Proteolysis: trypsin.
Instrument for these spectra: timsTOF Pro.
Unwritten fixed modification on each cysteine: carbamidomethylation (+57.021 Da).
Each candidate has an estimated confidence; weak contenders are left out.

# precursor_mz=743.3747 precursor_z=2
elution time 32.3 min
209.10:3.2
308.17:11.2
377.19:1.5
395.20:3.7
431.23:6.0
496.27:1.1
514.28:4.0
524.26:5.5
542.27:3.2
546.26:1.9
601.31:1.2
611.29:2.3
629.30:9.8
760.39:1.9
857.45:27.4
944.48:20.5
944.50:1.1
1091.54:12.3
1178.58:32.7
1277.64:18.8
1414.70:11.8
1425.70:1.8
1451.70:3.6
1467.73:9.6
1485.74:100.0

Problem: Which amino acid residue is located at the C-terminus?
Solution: That is arginine (R).

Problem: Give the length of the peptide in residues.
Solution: Its length is 13 residues.

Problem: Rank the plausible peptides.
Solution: AHVSFSPTLDQQR
Match confidence: secure

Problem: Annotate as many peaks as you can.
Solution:
431.23	y3
546.26	y4
760.39	y6
857.45	y7
944.48	y8
1091.54	y9
1178.58	y10
1277.64	y11
1414.70	y12
209.10	b2
308.17	b3
395.20	b4
542.27	b5
629.30	b6
377.19	b4-18
524.26	b5-18
611.29	b6-18
514.28	a5
601.31	a6
1485.74	prec